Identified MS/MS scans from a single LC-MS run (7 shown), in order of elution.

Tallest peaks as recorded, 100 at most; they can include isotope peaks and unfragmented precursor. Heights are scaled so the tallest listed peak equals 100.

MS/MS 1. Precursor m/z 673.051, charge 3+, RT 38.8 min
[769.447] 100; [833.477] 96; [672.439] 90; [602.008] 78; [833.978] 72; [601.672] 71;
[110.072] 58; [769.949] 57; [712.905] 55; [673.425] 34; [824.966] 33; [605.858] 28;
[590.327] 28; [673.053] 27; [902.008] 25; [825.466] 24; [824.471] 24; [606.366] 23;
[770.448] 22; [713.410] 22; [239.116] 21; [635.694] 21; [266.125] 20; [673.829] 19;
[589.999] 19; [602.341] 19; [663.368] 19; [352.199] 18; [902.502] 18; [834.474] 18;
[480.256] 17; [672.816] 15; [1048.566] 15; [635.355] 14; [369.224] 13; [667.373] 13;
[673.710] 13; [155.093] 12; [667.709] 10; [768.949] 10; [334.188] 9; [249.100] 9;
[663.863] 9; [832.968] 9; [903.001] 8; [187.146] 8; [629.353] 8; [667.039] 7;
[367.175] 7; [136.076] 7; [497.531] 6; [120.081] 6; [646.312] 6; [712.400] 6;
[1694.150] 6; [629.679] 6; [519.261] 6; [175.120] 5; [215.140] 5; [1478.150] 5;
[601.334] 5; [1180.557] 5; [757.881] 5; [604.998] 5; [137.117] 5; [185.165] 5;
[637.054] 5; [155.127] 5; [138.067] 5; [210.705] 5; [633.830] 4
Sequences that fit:
* ITHQIVDR(+6.02)PGQQTSVIGR(+6.02): fairly confident
Calculated mass: 2016.1267 Da; Explained intensity: 68%; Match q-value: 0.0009; Protein match: Pescadillo homolog (PES1, O00541); Protein's organism: Homo sapiens; Stretches of unproven order: R8-R18
Annotation: 110.07 Imm-H, 187.15 a2, 215.14 b2, 239.12 TH internal, 266.13 HQ internal, 334.19 b3-H2O, 352.20 b3, 367.18 THQ internal, 480.26 b4, 601.67 y16 3+, 602.01 y16 3+ isotope, 602.34 y16 3+ 2nd isotope, 605.86 y11 2+, 635.36 y17 3+, 635.69 y17 3+ isotope, 663.37 y12 2+, 667.37 p-NH3 3+, 667.71 p-NH3 3+ isotope, 673.05 p 3+, 712.91 y13 2+, 713.41 y13 2+ isotope, 769.45 y14 2+, 769.95 y14 2+ isotope, 770.45 y14 2+ 2nd isotope, 824.47 y15-H2O 2+, 824.97 y15-NH3 2+, 825.47 y15-NH3 2+ isotope, 833.48 y15 2+, 833.98 y15 2+ isotope, 834.47 y15 2+ 2nd isotope, 902.01 y16 2+

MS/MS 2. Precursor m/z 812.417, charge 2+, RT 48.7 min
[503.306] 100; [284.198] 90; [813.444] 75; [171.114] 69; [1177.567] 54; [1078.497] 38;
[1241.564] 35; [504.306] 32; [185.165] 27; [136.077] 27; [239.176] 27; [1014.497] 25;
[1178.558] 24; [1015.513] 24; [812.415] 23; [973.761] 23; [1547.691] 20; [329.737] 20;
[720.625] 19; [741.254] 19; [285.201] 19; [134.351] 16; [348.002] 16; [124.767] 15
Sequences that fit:
* VALVYGQM(+15.99)NEPPGAR(+6.02): fairly confident
Calculated mass: 1622.8182 Da; Explained intensity: 58%; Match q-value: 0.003; Protein match: ATP synthase F(1) complex subunit beta, mitochondrial (ATP5F1B, P06576); Protein's organism: Homo sapiens; Stretches of unproven order: V1-A2, G6-E10, P11-R15
Annotation: 136.08 Imm-Y, 171.11 b2, 284.20 b3, 285.20 b3 isotope, 503.31 y5, 504.31 y5 isotope, 812.42 p 2+, 1078.50 y10, 1177.57 y11-CH4SO, 1241.56 y11

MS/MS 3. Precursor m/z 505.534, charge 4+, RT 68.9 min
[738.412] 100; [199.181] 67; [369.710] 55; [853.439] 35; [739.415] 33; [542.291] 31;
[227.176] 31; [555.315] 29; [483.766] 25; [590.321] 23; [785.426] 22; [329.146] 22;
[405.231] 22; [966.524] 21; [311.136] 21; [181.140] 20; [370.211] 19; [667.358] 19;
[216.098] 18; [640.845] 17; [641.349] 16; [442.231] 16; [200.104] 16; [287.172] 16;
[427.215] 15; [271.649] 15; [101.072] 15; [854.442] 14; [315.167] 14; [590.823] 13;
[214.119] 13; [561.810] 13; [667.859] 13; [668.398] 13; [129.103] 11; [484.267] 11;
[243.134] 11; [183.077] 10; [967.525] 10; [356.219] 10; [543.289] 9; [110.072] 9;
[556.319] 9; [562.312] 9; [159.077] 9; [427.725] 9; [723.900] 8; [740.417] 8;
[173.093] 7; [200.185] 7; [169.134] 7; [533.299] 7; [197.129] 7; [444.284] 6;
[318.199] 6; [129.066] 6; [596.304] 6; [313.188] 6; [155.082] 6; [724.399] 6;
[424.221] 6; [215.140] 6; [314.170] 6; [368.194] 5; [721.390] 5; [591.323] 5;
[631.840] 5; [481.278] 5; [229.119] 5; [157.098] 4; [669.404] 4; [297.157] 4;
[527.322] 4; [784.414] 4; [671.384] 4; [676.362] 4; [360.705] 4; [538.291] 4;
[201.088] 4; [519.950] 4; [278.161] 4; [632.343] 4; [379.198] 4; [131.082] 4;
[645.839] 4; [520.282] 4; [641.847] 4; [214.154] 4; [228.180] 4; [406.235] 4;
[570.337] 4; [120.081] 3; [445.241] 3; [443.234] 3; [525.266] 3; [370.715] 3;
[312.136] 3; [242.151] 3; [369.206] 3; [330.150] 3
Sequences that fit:
* LLEAQIATGGVIDPVHSHR(+6.02): confident
Calculated mass: 2018.1005 Da; Explained intensity: 88%; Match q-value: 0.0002; Stretches of unproven order: A4-Q5, P14-V15
Annotation: 101.07 Imm-Q, 110.07 Imm-H, 129.10 GV-CO internal, 131.08 TG-CO internal, 155.08 AT-H2O internal, 157.10 GV internal, 159.08 TG internal, 169.13 PV-CO internal, 173.09 AT internal, 181.14 y1, 183.08 EA-H2O internal, 197.13 PV internal, 199.18 a2, 200.10 AQ internal, 200.19 a2 isotope, 201.09 EA internal, 214.12 GGV internal, 214.15 QI-CO internal, 215.14 LE-CO internal, 216.10 TGG internal, 227.18 b2, 228.18 b2 isotope, 229.12 ID internal, 242.15 QI internal, 243.13 LE internal, 271.65 y4 2+, 311.14 EAQ-H2O internal, 312.14 EAQ-H2O internal isotope, 313.19 AQI internal, 314.17 LEA internal, 315.17 TGGV internal, 318.20 y2, 329.15 EAQ internal, 330.15 EAQ internal isotope, 356.22 b3, 360.71 y6-H2O 2+, 369.71 y6 2+, 370.21 y6 2+ isotope, 370.72 y6 2+ 2nd isotope, 405.23 y3, 406.24 y3 isotope, 442.23 LEAQ internal, 443.23 LEAQ internal isotope, 483.77 y8 2+, 484.27 y8 2+ isotope, 525.27 y4-NH3, 527.32 a5, 533.30 y9 2+, 538.29 b5-NH3, 542.29 y4, 543.29 y4 isotope, 555.32 b5, 556.32 b5 isotope, 561.81 y10 2+, 562.31 y10 2+ isotope, 590.32 y11 2+, 590.82 y11 2+ isotope, 591.32 y11 2+ 2nd isotope, 631.84 y12-H2O 2+, 632.34 y12-H2O 2+ isotope, 640.85 y12 2+, 641.35 y12 2+ isotope, 641.85 y12 2+ 2nd isotope, 667.36 y13-H2O 2+, 667.86 y13-H2O 2+ isotope, 668.40 b6, 669.40 b6 isotope, 676.36 y13 2+, 721.39 y6-NH3, 723.90 y14-H2O 2+, 724.40 y14-H2O 2+ isotope, 738.41 y6, 739.42 y6 isotope, 740.42 y6 2nd isotope, 853.44 y7, 854.44 y7 isotope, 966.52 y8, 967.53 y8 isotope

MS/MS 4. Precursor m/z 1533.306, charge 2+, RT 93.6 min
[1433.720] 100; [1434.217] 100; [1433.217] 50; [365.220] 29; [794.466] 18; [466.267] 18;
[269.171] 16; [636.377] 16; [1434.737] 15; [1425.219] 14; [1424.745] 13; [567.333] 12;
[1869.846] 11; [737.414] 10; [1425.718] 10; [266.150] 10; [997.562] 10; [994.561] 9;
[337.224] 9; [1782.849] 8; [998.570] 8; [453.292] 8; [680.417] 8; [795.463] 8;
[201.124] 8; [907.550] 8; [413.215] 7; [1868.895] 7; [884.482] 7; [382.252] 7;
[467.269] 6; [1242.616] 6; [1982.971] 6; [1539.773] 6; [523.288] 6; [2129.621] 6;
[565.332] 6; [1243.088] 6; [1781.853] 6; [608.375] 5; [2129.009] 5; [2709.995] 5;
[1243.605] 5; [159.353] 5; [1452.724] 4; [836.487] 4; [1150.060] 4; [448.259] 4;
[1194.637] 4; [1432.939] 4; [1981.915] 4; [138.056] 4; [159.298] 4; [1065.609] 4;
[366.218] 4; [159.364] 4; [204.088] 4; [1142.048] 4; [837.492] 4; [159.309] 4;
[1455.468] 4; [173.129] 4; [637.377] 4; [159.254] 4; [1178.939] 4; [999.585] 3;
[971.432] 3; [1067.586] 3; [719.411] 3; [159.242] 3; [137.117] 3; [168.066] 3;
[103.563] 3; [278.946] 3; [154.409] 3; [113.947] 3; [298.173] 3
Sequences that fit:
* TVPPAVTGITFLSGGQSEEEASINLNAINK(+8.01): confident
Calculated mass: 3064.5808 Da; Explained intensity: 69%; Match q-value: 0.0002; Protein match: Fructose-bisphosphate aldolase A (ALDOA, P04075); Protein's organism: Homo sapiens; Stretches of unproven order: T1-V2, P4-A5, T7-I9, T10-L12, G14-Q16, N29-K30
Annotation: 137.12 y1-H2O, 173.13 a2, 201.12 b2, 266.15 PPA internal, 269.17 y2, 298.17 b3, 365.22 y3-NH3, 382.25 y3, 413.22 NLNA internal, 448.26 b5-H2O, 453.29 y4, 466.27 b5, 467.27 b5 isotope, 523.29 PPAVTG internal, 565.33 b6, 567.33 y5, 680.42 y6, 794.47 y7, 795.46 y7 isotope, 836.49 b9, 837.49 b9 isotope, 907.55 y8, 994.56 y9, 1065.61 y10, 1194.64 y11, 1242.62 y24-NH3 2+, 1424.75 y28-NH3 2+, 1433.22 y28 2+, 1433.72 y28 2+ isotope, 1434.22 y28 2+ 2nd isotope, 1452.72 y13, 1539.77 y14, 1781.85 y17, 1782.85 y17 isotope, 1868.90 y18, 1982.97 b20-H2O

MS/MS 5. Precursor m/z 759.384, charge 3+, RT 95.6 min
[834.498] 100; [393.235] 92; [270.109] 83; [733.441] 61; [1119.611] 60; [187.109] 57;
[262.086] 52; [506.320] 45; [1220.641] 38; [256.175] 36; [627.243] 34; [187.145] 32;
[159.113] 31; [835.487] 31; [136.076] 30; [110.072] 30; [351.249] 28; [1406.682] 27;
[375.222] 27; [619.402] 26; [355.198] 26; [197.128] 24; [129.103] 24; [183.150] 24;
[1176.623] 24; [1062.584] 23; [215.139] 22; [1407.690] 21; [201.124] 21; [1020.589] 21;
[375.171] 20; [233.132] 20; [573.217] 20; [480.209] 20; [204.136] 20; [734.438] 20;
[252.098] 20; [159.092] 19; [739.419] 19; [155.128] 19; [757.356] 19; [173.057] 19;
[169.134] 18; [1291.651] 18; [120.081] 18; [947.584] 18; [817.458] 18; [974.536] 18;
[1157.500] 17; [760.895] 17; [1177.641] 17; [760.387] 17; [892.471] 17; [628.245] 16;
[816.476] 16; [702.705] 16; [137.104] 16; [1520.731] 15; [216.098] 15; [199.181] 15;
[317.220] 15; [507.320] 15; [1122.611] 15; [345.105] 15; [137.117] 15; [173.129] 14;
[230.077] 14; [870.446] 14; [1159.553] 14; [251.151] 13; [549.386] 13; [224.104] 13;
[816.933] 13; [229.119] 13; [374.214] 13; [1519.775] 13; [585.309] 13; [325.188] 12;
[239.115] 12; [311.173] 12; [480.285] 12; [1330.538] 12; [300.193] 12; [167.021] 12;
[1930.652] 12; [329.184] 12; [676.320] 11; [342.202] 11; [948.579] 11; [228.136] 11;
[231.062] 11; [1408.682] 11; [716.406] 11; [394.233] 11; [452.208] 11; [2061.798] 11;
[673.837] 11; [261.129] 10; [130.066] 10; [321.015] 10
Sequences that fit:
* DGPLNM(+15.99)ILDDGGDLTNLIHTK(+8.01): confident
Calculated mass: 2275.1246 Da; Explained intensity: 62%; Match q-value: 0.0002; Protein match: Adenosylhomocysteinase (AHCY, P23526); Protein's organism: Homo sapiens; Stretches of unproven order: D1-G2, L4-M6, D10-G11
Annotation: 110.07 Imm-H, 137.12 y1-H2O, 155.13 y1, 173.06 b2, 187.15 LT-CO internal, 197.13 LT-H2O internal, 201.12 LD-CO internal, 215.14 LT internal, 216.10 TN internal, 228.14 LN internal, 229.12 LD internal, 230.08 DGG internal, 231.06 DD internal, 233.13 M(+15.99)I-CO internal, 239.12 HT internal, 251.15 IH internal, 252.10 b3-H2O, 256.18 y2, 261.13 M(+15.99)I internal, 262.09 NM(+15.99) internal, 270.11 b3, 311.17 LTN-H2O internal, 325.19 PLN internal, 329.18 LTN internal, 342.20 ILD internal, 345.11 DDGG internal, 374.21 M(+15.99)IL internal, 375.17 LNM(+15.99) internal, 375.22 y3-H2O, 393.24 y3, 480.21 b5-NH3, 506.32 y4, 507.32 y4 isotope, 585.31 PLNM(+15.99)I internal, 619.40 y5, 627.24 b6-NH3, 628.25 b6-NH3 isotope, 716.41 y6-NH3, 733.44 y6, 734.44 y6 isotope, 757.36 b7, 816.48 y7-H2O, 816.93 y15 2+, 817.46 y7-NH3, 834.50 y7, 870.45 b8, 947.58 y8, 1062.58 y9, 1119.61 y10, 1157.50 b11, 1291.65 y12, 1406.68 y13, 1407.69 y13 isotope, 1408.68 y13 2nd isotope, 1519.78 y14

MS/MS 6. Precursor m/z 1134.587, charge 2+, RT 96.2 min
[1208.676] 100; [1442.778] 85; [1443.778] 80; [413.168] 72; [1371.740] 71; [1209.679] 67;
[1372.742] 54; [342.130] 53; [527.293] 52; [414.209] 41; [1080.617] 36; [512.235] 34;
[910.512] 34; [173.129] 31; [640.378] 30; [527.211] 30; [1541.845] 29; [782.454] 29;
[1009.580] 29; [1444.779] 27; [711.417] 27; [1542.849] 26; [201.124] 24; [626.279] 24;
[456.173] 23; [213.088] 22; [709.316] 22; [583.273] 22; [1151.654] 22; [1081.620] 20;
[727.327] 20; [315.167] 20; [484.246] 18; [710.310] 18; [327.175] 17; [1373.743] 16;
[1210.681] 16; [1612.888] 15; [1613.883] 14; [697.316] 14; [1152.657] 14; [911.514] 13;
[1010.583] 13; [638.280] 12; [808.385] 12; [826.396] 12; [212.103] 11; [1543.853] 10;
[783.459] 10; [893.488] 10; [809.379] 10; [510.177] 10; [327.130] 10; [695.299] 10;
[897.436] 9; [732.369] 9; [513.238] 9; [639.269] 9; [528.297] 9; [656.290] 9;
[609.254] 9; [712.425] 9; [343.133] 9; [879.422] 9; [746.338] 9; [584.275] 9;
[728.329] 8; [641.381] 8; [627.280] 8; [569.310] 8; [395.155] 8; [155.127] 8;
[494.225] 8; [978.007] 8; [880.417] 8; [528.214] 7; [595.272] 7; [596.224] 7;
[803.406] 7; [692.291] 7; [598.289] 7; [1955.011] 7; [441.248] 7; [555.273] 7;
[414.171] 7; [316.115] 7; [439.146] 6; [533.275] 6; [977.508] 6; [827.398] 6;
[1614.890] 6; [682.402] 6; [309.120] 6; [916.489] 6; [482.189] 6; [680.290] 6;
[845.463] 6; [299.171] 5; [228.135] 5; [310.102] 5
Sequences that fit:
* SINPDEAVAYGAAVQAAILSGDK(+8.01): confident
Calculated mass: 2267.1525 Da; Explained intensity: 84%; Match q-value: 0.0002; Protein match: Heat shock cognate 71 kDa protein (HSPA8, P11142); Protein's organism: Homo sapiens; Stretches of unproven order: S1-I2, P4-E6, G21-D22
Annotation: 155.13 y1, 173.13 a2, 201.12 b2, 212.10 NP internal, 213.09 PD internal, 228.14 IN internal, 299.17 AVQ internal, 315.17 b3, 316.12 DEA internal, 327.13 NPD internal, 327.18 y3, 342.13 PDE internal, 343.13 PDE internal isotope, 413.17 PDEA internal, 414.17 PDEA internal isotope, 414.21 y4, 456.17 NPDE internal, 512.24 PDEAV internal, 513.24 PDEAV internal isotope, 527.29 y5, 528.30 y5 isotope, 583.27 PDEAVA internal, 584.28 PDEAVA internal isotope, 638.28 b6-H2O, 639.27 b6-NH3, 640.38 y6, 641.38 y6 isotope, 656.29 b6, 709.32 b7-H2O, 711.42 y7, 712.43 y7 isotope, 727.33 b7, 728.33 b7 isotope, 782.45 y8, 783.46 y8 isotope, 808.39 b8-H2O, 826.40 b8, 827.40 b8 isotope, 879.42 b9-H2O, 880.42 b9-H2O isotope, 893.49 y9-NH3, 897.44 b9, 910.51 y9, 911.51 y9 isotope, 977.51 y20 2+, 978.01 y20 2+ isotope, 1009.58 y10, 1010.58 y10 isotope, 1080.62 y11, 1081.62 y11 isotope, 1151.65 y12, 1152.66 y12 isotope, 1208.68 y13, 1209.68 y13 isotope, 1210.68 y13 2nd isotope, 1371.74 y14, 1372.74 y14 isotope, 1373.74 y14 2nd isotope, 1442.78 y15, 1443.78 y15 isotope, 1444.78 y15 2nd isotope, 1541.85 y16, 1542.85 y16 isotope, 1543.85 y16 2nd isotope, 1612.89 y17, 1613.88 y17 isotope, 1614.89 y17 2nd isotope

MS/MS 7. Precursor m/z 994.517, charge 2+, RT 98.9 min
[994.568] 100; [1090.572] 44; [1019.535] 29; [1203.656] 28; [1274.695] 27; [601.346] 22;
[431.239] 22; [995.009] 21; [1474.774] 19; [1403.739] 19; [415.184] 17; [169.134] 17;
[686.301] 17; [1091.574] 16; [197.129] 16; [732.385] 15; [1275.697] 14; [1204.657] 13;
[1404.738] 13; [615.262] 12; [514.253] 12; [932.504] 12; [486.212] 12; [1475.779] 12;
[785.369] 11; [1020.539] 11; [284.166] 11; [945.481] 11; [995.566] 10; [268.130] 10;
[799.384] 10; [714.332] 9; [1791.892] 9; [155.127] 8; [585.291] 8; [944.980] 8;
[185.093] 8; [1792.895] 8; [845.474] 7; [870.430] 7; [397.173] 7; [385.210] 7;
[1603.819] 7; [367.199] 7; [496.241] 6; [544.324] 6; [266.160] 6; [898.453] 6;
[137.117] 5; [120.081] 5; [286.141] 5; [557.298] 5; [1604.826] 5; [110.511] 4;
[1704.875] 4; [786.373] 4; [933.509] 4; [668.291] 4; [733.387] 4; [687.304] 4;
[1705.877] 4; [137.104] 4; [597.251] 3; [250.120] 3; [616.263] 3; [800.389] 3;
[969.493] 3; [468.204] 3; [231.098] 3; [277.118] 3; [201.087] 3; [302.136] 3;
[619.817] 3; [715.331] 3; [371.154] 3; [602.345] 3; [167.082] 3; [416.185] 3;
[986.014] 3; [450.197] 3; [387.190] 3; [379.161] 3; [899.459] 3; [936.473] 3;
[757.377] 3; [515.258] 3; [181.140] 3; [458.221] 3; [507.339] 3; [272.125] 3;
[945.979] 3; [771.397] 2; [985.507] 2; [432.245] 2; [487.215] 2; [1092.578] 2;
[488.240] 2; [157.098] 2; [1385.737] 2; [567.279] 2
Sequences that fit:
* VPSTEAEALASSLMGLFEK(+8.01): confident
Calculated mass: 1987.0063 Da; Explained intensity: 71%; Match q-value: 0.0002; Protein match: Rab GDP dissociation inhibitor beta (GDI2, P50395); Protein's organism: Homo sapiens; Stretches of unproven order: S3-T4, F17-E18
Annotation: 120.08 Imm-F, 137.12 y1-H2O, 155.13 y1, 157.10 PS-CO internal, 167.08 PS-H2O internal, 169.13 a2, 185.09 PS internal, 197.13 b2, 201.09 EA internal, 231.10 TE internal, 266.16 y2-H2O, 268.13 PST-H2O internal, 272.13 AEA internal, 277.12 FE internal, 286.14 PST internal, 302.14 TEA internal, 367.20 b4-H2O, 385.21 b4, 415.18 PSTE internal, 416.19 PSTE internal isotope, 431.24 y3, 432.25 y3 isotope, 496.24 b5-H2O, 514.25 b5, 515.26 b5 isotope, 544.32 y4, 557.30 a6, 567.28 b6-H2O, 585.29 b6, 601.35 y5, 602.35 y5 isotope, 615.26 PSTEAE internal, 616.26 PSTEAE internal isotope, 714.33 b7, 715.33 b7 isotope, 732.39 y6, 733.39 y6 isotope, 757.38 a8, 785.37 b8, 786.37 b8 isotope, 845.47 y7, 898.45 b9, 899.46 b9 isotope, 932.50 y8, 933.51 y8 isotope, 944.98 y18 2+, 945.48 y18 2+ isotope, 945.98 y18 2+ 2nd isotope, 969.49 b10, 985.51 p-H2O 2+, 986.01 p-H2O 2+ isotope, 1019.54 y9, 1020.54 y9 isotope, 1090.57 y10, 1091.57 y10 isotope, 1092.58 y10 2nd isotope, 1203.66 y11, 1204.66 y11 isotope, 1274.70 y12, 1275.70 y12 isotope, 1385.74 y13-H2O, 1403.74 y13, 1404.74 y13 isotope, 1474.77 y14, 1475.78 y14 isotope, 1603.82 y15, 1604.83 y15 isotope, 1791.89 y17, 1792.90 y17 isotope

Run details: Sample from Homo sapiens. Quantitative proteomic characterization of stomach (gastric) cancer cell lines using a SILAC-labelled reference proteome as an internal standard. Several gastric cancer cell lines (SNU-1, SNU-5, SNU-16, MKN-45, MKN-74) were analysed with replicates and peptide fractionation. Sample details: strain: SNU-16; material: cells; health: stomach cancer; fraction: fraction 6. Digest: trypsin. Instrument = Q Exactive; fragmentation = HCD.